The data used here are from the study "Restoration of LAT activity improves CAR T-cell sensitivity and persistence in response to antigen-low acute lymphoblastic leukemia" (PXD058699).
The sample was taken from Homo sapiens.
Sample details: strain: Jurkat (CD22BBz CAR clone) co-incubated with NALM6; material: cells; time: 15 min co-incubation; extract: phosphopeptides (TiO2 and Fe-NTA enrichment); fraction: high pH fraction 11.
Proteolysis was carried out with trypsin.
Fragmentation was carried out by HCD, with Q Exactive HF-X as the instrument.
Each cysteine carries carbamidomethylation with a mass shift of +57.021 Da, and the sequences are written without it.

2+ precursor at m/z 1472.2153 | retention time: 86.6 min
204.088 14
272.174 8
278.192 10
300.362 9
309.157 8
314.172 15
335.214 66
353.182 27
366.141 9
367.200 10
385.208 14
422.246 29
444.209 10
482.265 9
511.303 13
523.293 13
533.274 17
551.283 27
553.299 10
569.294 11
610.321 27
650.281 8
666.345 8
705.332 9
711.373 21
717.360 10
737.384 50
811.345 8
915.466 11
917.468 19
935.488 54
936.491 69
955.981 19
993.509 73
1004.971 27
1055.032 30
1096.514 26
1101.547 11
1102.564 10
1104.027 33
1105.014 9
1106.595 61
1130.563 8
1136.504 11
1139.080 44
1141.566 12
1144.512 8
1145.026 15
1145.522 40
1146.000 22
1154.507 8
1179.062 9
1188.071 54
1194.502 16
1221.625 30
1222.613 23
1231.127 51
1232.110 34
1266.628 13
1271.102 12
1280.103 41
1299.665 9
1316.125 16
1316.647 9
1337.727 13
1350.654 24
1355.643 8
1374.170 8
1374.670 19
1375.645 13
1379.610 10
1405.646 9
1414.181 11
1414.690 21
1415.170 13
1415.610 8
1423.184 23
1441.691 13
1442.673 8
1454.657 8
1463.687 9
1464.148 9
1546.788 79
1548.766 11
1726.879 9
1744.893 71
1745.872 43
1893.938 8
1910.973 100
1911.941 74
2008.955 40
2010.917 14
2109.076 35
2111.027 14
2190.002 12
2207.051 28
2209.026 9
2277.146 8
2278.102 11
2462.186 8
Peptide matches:
1. LAEAPSPAPTPS[+79.9663]PTPVEDLGPQTSTSPGR[+6.0201]	0.70
2. LAEAPSPAPTPSPT[+79.9663]PVEDLGPQTSTSPGR[+6.0201]	0.25
The fragments leave the site open.
Source protein: Protein scribble homolog (SCRIB, Q14160)
Species: Homo sapiens
Observed mass: 2942.416 Da
Peak assignments (best match):
mz,ion
1910.973,y19-H3PO4
1546.788,y15
993.509,y10
1744.893,y17
936.491,y9
335.214,y3
1106.595,y11
935.488,b10
1188.071,y23++
1231.127,y25-H3PO4++
737.384,b8
1139.080,y23-H3PO4++
1280.103,y25++
2008.955,y19
2109.076,y21-H3PO4
1104.027,y21++
1221.625,y12
1055.032,y21-H3PO4++
422.246,y4
2207.051,y21
1004.971,y19++
610.321,y6
353.182,internal APSP
551.283,b6-H2O
1350.654,y13
711.373,y7
955.981,y19-H3PO4++
917.468,b10-H2O
314.172,b3
385.208,b4
523.293,y5
1266.628,y26-H3PO4++
1271.102,y25-H2O++
2190.002,y21-NH3
2278.102,y22
1101.547,b12-H3PO4
569.294,b6
367.200,b4-H2O
1379.610,b14-H2O
1179.062,y23-H2O++
482.265,b5
1463.687,p-NH3++
1299.665,b14-H3PO4
1726.879,y17-H2O
2462.186,y24
666.345,b7
2277.146,y23-H3PO4